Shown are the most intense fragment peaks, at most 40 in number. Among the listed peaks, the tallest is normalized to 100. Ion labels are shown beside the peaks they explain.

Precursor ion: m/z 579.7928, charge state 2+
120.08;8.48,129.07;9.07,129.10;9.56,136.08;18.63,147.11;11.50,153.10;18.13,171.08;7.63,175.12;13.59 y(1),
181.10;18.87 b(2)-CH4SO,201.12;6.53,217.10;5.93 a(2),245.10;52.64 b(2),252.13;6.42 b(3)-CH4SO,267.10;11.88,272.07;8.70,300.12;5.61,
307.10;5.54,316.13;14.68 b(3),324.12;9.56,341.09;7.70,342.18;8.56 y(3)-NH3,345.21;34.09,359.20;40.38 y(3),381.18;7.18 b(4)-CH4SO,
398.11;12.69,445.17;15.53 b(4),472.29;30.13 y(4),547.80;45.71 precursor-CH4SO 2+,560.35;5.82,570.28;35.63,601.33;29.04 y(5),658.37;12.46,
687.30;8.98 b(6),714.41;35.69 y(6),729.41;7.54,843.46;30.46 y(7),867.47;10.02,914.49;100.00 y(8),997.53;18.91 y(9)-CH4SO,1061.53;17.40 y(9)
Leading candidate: PM[+15.9949]AELEIPSR (95%)
Modifications: oxidation on M2; Molecular formula: C49H83N13O17S; Theoretical neutral mass: 1157.5751 Da; Mass error: -3.5 ppm; Cleavages seen: 8 of 9; From protein: Cartilage intermediate layer protein 1 (CILP, O75339); Organism: Homo sapiens; Measured neutral mass: 1157.571 Da; Cleavage: one end was not made by the enzyme; Order not shown by the fragments: P8-S9

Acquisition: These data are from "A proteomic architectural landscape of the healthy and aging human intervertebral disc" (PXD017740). Species of origin: Homo sapiens. Conditions of this sample: material: intervertebral disc; extract: 4M guanidine hydrochloride extract, tryptic peptides; fraction: high pH reversed-phase fraction 2. Protease for the digest: trypsin. These are HCD spectra acquired on Orbitrap Fusion Lumos.